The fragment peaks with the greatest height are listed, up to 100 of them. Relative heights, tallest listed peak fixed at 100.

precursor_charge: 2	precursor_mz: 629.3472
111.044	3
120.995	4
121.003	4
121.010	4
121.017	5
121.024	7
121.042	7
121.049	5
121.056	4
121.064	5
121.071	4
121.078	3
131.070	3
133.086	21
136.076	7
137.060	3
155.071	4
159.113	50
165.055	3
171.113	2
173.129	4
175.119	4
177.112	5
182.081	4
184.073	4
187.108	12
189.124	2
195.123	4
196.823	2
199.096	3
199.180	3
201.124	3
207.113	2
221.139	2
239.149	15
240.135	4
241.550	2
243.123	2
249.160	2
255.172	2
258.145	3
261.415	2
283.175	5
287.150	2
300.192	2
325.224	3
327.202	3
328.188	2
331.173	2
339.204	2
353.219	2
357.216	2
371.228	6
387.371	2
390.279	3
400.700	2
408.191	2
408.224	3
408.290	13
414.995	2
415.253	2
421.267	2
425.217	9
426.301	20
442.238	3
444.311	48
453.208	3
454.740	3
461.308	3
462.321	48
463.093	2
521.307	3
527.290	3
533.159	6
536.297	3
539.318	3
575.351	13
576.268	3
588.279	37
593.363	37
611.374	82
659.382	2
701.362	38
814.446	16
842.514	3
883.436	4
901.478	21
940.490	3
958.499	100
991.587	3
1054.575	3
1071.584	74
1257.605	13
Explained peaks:
136.076 immonium Y
159.113 a2
171.113 LG internal
173.129 SL-CO internal
175.119 y1
187.108 b2
201.124 SL internal
240.135 LGS-H2O internal
258.145 LGS internal
300.192 b3
339.204 b4-H2O
357.216 b4
371.228 LGSL internal
408.191 y3-NH3
425.217 y3
442.238 y7-H2O++
527.290 y9-H2O++
536.297 y9++
539.318 b6-H2O
588.279 y4
701.362 y5
814.446 y6
901.478 y7
940.490 y8-H2O
958.499 y8
1071.584 y9
Top candidate: SVLGSLLYYSR
Posterior probability: 99%
Molecular formula: C58H92N14O17
Theoretical neutral mass: 1256.6765 Da
Backbone bonds with an ion: 8 of 10
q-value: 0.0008
Protein: Small integral membrane protein 26 (SMIM26, A0A096LP01)
Residues: 23-33
Species: Homo sapiens
Measured neutral mass: 1256.680 Da
Order not fixed by the main ion series: S1-V2, Y9-S10

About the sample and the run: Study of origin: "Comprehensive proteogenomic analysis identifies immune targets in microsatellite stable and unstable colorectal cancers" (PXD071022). Source organism: Homo sapiens. Sample details: material: primary tumor tissue (colon); clinical group: colorectal adenocarcinoma; extract: HLA class I peptides (W6/32 immunoprecipitation). No enzymatic digestion preceded the measurement of these peptides. Spectra were acquired on Orbitrap Ascend.